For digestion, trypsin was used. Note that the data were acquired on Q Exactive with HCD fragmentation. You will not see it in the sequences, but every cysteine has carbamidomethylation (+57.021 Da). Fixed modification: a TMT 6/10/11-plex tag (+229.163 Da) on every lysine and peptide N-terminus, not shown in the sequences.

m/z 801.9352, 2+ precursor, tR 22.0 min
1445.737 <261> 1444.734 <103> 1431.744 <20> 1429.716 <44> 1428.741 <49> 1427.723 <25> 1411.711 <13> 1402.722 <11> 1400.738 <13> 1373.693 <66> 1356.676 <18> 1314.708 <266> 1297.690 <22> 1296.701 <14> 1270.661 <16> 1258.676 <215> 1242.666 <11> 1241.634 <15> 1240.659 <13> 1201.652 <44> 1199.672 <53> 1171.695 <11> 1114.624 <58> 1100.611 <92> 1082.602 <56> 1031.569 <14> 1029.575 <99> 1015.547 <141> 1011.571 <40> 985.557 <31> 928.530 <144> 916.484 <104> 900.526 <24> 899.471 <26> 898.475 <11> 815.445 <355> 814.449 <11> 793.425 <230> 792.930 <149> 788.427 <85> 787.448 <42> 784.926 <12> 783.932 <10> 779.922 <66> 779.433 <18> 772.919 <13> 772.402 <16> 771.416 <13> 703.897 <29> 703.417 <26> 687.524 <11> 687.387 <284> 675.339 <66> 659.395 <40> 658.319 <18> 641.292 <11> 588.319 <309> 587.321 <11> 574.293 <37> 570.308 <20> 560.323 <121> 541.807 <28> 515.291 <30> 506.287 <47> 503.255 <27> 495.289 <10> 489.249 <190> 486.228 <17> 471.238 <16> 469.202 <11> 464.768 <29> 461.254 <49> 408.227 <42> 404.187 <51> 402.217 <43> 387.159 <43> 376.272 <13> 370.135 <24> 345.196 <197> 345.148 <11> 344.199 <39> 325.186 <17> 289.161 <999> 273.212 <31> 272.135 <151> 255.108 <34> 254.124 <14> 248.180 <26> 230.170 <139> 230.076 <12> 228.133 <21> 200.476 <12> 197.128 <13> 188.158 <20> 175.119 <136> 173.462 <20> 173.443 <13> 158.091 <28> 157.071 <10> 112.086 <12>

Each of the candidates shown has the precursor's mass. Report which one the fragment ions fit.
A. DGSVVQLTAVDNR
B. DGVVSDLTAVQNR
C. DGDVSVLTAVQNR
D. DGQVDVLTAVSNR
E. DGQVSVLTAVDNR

A = DGSVVQLTAVDNR.

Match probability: 0.99
Fragment assignments:
ion	m/z
y1	175.119
y2	289.161
y3	404.187
y4	503.255
y5	574.293
y6	675.339
y7	788.427
y8	916.484
y9	1015.547
y10	1114.624
y11	1201.652
y12	1258.676
b1	345.196
b2	402.217
b3	489.249
b4	588.319
b5	687.387
b6	815.445
b7	928.530
b8	1029.575
b9	1100.611
b10	1199.672
b11	1314.708
b12	1428.741
y1-NH3	158.091
y2-NH3	272.135
y3-NH3	387.159
y4-NH3	486.228
y6-NH3	658.319
y8-H2O	898.475
y12-H2O	1240.659
y12-NH3	1241.634
b3-H2O	471.238
b4-H2O	570.308
b8-H2O	1011.571
b9-H2O	1082.602
b11-H2O	1296.701
b11-NH3	1297.690
b12-NH3	1411.711
a3	461.254
a4	560.323
a5	659.395
a6	787.448
parent-H2O²⁺	792.930
parent-NH3²⁺	793.425
int. VQ	228.133
int. DN	230.076
immonium R-NH3	112.086
whole tag	230.170